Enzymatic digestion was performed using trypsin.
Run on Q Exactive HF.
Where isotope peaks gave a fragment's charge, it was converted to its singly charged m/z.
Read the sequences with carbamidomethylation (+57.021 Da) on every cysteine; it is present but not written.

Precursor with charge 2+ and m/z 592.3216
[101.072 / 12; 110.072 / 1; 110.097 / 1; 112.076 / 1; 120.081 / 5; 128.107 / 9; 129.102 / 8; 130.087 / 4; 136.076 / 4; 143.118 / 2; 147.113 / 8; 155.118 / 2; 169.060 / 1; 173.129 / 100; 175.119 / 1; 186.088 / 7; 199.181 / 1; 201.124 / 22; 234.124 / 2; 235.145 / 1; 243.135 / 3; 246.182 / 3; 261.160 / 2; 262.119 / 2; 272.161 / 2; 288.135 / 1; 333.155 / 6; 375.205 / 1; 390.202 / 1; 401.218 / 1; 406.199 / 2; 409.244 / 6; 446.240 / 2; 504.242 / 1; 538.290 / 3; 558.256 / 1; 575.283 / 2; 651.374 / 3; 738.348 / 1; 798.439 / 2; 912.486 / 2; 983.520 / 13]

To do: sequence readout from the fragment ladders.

The precursor ion (m/z 592.3216, charge 2+) has a neutral mass of 1182.629 Da.

y series from the C-terminal end, starting value H2O + H+ (19.018):
y1 147.113: +128.095 = K
y2 246.182: +99.069 = V
y3 409.244: +163.062 = Y
y4 538.290: +129.046 = E
y5 651.374: +113.084 = L/I
y6 798.439: +147.065 = F
y7 912.486: +114.047 = N
y8 983.520: +71.034 = A
Whole peptide (MH+) minus the last y ion: 200.12 = possibly L/I + S, or T + V (order not shown)

b ladder, read from the N-terminal end, beginning with a proton (1.007):
b2 201.124: +200.117 = possibly L/I + S, or T + V (order not shown)
b3 272.161: +71.037 = A

Reading, N- to C-terminus: [200.117 Da]ANFLEYVK (unresolved stretches are given as masses). Leu and Ile weigh the same, so both are written L.

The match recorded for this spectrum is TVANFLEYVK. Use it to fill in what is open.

200.117 Da is TV, whose residues add up to 200.116.
The whole peptide comes to 1182.628 Da, against 1182.629 measured.

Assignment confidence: 99%
Peak labels: Imm-F 120.081, y1-H2O 129.102, y1-NH3 130.087, Imm-Y 136.076, y1 147.113, a2 173.129, internal AN 186.088, b2 201.124, internal NF-CO 234.124, internal LE 243.135, y2 246.182, internal FL 261.160, internal NF 262.119, b3 272.161, internal ANF 333.155, internal NFL 375.205, internal FLE 390.202, internal LEY 406.199, y3 409.244, internal ANFL 446.240, y4 538.290, y5 651.374, y6 798.439, y7 912.486, y8 983.520